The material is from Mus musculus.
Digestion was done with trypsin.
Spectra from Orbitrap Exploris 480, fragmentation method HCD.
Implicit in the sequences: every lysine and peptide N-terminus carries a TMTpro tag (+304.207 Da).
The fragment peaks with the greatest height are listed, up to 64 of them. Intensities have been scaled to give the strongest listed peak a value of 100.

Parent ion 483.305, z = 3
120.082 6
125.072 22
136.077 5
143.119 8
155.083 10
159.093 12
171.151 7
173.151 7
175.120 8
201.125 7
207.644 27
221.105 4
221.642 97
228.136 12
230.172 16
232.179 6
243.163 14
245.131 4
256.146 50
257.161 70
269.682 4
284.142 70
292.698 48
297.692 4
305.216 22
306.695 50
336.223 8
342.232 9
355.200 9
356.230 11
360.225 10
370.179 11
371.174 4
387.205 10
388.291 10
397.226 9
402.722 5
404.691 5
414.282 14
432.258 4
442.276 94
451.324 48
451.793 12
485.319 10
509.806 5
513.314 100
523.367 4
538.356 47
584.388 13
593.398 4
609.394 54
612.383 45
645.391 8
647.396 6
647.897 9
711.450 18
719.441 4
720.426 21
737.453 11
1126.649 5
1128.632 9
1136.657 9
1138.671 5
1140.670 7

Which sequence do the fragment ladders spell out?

The neutral mass is 1446.893 Da for the 3+ precursor at m/z 483.305.

Reading from the C-terminal end, the y series starts at water plus a proton (19.018):
y1 451.324: +432.306 = K(+304.21)
y2 538.356: +87.032 = S
y3 609.394: +71.038 = A
y4 737.453: +128.059 = Q
Difference between MH+ and the last y ion: 710.45 = a gap of unknown composition

The b ladder begins at 1.007 (a proton) and is read from the N-terminus:
b1 442.276: +441.269 = H with the terminal +304.21
b2 513.314: +71.038 = A
b3 612.383: +99.069 = V
b4 711.450: +99.067 = V

Match: HAVVQASK, calculated mass 1446.880 Da.

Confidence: 0.99
Peak labels:
| m/z | ion |
|---|---|
| 513.314 | b2 |
| 221.642 | b1^2 |
| 442.276 | b1 |
| 257.161 | b2^2 |
| 609.394 | y3 |
| 306.695 | b3^2 |
| 451.324 | y1 |
| 538.356 | y2 |
| 612.383 | b3 |
| 305.216 | whole tag |
| 720.426 | y4-NH3 |
| 711.450 | b4 |
| 414.282 | a1 |
| 584.388 | a3 |
| 228.136 | internal-VQ |
| 356.230 | b4^2 |
| 737.453 | y4 |
| 360.225 | y4-H2O^2 |
| 485.319 | a2 |
| 719.441 | y4-H2O |
| 269.682 | y2^2 |
| 297.692 | b3-H2O^2 |